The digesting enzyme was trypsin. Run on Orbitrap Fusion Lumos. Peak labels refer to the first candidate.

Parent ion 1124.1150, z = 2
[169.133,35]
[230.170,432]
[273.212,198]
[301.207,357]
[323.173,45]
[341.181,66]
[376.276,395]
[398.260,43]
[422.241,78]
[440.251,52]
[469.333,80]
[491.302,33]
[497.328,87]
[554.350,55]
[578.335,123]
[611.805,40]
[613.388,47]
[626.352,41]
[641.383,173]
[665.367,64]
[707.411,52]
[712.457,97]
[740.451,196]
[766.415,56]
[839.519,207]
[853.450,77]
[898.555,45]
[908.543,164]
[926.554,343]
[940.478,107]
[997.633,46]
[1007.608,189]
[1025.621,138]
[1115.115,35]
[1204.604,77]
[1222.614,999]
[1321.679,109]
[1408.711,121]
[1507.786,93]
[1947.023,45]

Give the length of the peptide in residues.
Residue count: 19.

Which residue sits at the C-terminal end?
Lysine, K.

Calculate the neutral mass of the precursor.
By the relation M = (m/z − 1.00728) × 2, M is 2246.215 Da.

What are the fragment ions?
230.170	intact tag
273.212	a1
301.207	b1
341.181	int. PVGS
376.276	y1
398.260	b2
440.251	int. PVGSV
469.333	a3
491.302	y2
497.328	b3
554.350	b4
578.335	y3
611.805	y10++
613.388	a5
641.383	b5
665.367	y4
712.457	a6
740.451	b6
766.415	y5
839.519	b7
853.450	y6
898.555	a8
908.543	b8-H2O
926.554	b8
940.478	y7
1007.608	b9-H2O
1025.621	b9
1115.115	precursor-H2O++
1204.604	y10-H2O
1222.614	y10
1321.679	y11
1408.711	y12
1507.786	y13
1947.023	y18

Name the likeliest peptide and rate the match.
(tmt)-APVGSVVSVPGQSSTSSDK(tmt) [99%]

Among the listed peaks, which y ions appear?
y1, y2, y3, y4, y5, y6, y7, y10, y11, y12, y13 and y18.

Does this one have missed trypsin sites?
None were missed.

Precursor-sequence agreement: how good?
The deviation from the calculated m/z of 1124.1153 is -0.2 ppm.